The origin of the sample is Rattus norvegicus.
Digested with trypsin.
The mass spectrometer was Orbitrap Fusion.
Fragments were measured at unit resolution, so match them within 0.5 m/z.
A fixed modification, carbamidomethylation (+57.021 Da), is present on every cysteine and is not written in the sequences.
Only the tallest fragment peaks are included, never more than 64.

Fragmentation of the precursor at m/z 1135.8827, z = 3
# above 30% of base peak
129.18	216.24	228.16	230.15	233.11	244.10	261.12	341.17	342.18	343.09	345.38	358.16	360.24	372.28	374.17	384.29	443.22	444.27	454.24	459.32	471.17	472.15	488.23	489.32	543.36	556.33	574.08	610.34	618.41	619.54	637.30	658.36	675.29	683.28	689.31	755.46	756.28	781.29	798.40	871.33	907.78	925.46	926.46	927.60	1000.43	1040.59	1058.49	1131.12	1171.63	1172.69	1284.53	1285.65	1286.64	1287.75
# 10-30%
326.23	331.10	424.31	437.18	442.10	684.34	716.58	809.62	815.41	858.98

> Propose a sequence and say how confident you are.
INDQFAGSSQQDSQELLLFLMDGLHEDLNK
ID confidence: near certain

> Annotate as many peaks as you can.
129.18 [y1-H2O+] | 228.16 [b2+] | 261.12 [y2+] | 326.23 [b3-NH3+] | 343.09 [b3+] | 374.17 [y3+] | 471.17 [b4+] | 618.41 [y5+] | 619.54 [y5+ 13C] | 689.31 [b6+] | 716.58 [y12++] | 755.46 [y6+] | 756.28 [y6+ 13C] | 809.62 [b15-H2O++] | 815.41 [b8-H2O+] | 925.46 [y8+] | 926.46 [y8+ 13C] | 1040.59 [y9+] | 1058.49 [y18++] | 1171.63 [y10+] | 1172.69 [y10+ 13C] | 1284.53 [y11+]